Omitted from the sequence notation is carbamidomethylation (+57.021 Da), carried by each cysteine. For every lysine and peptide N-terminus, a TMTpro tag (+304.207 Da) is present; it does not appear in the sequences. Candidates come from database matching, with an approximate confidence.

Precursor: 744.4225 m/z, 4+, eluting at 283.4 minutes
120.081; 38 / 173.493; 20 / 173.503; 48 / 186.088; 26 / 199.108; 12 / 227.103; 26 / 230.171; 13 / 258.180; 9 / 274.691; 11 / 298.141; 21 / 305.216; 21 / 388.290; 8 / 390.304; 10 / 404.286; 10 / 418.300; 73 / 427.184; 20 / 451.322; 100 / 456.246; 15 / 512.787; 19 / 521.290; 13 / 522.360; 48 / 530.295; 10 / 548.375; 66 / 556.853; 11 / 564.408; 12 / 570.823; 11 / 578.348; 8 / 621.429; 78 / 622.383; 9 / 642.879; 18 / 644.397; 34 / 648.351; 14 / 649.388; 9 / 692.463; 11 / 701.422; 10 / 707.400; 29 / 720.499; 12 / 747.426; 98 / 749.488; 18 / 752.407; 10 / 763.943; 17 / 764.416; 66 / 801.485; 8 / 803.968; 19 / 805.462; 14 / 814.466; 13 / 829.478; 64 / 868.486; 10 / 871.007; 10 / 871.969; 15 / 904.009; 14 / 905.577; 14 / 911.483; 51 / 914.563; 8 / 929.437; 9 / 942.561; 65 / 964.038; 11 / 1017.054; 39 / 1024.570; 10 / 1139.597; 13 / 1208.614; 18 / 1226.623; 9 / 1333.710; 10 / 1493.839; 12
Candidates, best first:
#1 KFLDGDELTLADCNLLPK: 0.99
PTMs: only the fixed ones
Intensity explained: 23%
Backbone bonds with an ion: 9 of 17
Precursor neutral mass: 2973.661 Da
Stretches of unproven order: K1-D4, G5-D6, A11-D12, C13-L16
Identified fragments:
* 451.322 = y1
* 548.375 = y2
* 274.691 = y2^2
* 556.853 = b4^2
* 642.879 = b6^2
* 707.400 = b7^2
* 763.943 = b8^2
* 814.466 = b9^2
* 871.007 = b10^2
* 964.038 = b12^2
* 805.462 = b9-H2O^2
* 120.081 = Imm-F
* 305.216 = cleaved tag

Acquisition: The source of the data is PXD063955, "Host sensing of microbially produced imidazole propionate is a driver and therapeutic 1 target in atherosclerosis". Taxon: Mus musculus. Proteins were digested with trypsin. MS/MS on Orbitrap Fusion, fragmentation by HCD.